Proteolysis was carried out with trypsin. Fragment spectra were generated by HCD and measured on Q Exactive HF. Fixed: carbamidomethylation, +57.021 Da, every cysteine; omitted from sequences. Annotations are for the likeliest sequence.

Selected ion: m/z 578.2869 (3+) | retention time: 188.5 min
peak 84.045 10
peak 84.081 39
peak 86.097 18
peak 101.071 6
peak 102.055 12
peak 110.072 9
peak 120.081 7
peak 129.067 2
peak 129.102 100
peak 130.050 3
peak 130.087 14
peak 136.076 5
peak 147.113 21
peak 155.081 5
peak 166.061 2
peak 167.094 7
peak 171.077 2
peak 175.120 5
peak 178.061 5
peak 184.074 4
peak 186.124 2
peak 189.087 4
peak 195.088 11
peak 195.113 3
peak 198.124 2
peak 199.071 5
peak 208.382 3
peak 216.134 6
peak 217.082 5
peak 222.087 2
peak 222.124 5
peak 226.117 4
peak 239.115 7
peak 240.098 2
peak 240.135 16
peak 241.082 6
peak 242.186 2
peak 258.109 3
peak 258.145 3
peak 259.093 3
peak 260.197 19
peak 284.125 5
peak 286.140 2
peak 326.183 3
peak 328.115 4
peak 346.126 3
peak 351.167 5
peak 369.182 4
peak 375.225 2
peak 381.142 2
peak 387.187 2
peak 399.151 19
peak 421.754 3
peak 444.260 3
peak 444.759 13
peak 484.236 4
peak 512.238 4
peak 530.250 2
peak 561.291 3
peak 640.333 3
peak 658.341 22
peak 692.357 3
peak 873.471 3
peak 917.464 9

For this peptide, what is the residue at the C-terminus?
K (lysine).

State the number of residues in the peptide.
15 residues long.

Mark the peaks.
{"y1": 147.113, "y2": 260.197, "y3": 375.225, "y5": 561.291, "y6": 658.341, "y8": 873.471, "b2": 258.145, "b3": 387.187, "y1-H2O": 129.102, "y1-NH3": 130.087, "y2-H2O": 242.186, "y6-H2O": 640.333, "b2-H2O": 240.135, "a1": 102.055, "internal PGE": 284.125, "internal ESE-H2O": 328.115, "internal ESE": 346.126, "internal PGED": 399.151, "internal PGEDL": 512.238, "immonium E-H2O": 84.045, "immonium K-NH3": 84.081, "immonium L/I": 86.097, "immonium Q": 101.071}

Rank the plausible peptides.
#1 EKESEEQSKPGEDLK (0.99)

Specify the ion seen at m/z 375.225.
At m/z 375.225: y3, corresponding to the last 3 residues (DLK), charge 1+.

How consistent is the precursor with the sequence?
+13.0 ppm, based on a calculated m/z of 578.2794.

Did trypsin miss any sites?
1: after K2.

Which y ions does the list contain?
y1, y2, y3, y5, y6 and y8.